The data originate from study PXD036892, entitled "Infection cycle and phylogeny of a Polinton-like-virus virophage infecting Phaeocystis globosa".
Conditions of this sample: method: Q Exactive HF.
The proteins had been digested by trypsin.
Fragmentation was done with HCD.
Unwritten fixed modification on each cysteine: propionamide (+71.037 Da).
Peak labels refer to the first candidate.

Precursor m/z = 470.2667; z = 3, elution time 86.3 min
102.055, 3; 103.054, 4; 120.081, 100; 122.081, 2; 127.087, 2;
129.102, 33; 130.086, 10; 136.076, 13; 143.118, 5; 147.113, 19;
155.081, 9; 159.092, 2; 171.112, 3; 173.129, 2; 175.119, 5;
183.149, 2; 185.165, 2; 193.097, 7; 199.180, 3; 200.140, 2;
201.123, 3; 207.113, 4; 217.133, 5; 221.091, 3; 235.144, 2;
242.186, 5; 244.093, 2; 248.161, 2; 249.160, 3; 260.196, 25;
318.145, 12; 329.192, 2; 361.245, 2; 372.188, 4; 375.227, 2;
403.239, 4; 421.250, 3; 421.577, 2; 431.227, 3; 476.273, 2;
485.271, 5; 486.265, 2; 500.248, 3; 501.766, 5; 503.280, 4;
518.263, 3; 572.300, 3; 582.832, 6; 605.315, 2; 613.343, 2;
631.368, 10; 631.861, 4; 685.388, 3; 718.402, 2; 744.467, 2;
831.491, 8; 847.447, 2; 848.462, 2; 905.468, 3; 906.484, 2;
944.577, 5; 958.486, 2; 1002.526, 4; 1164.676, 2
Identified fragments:
147.11 → y1 +K
260.20 → y2 +L
375.23 → y3 +D
503.28 → y4 +Q
631.37 → y5 +K
744.47 → y6 +I
831.49 → y7 +S
944.58 → y8 +L
1164.68 → y10 +GY
582.83 → y10++
129.10 → y1-H2O
130.09 → y1-NH3
242.19 → y2-H2O
485.27 → y4-H2O
486.27 → y4-NH3
217.13 → a2
127.09 → int(PG-CO)
155.08 → int(PG)
173.13 → int(LS-CO)
193.10 → int(GY-CO)
201.12 → int(LS)
221.09 → int(GY)
244.09 → int(QD)
318.15 → int(PGY)
372.19 → int(KQD)
431.23 → int(PGYL)
518.26 → int(PGYLS)
120.08 → Imm-F
136.08 → Imm-Y
Match: FPGYLSIKQDLK
Confidence in the match: 99%
Lower-ranked matches: none
Modified residues: none | Elemental formula: C67H105N15O18 | Calculated monoisotopic mass: 1407.7762 Da | Mass error: +1.5 ppm | Share of listed intensity explained: 76% | Precursor neutral mass: 1407.778 Da | Order not fixed by the main ion series: F1-P2, G3-Y4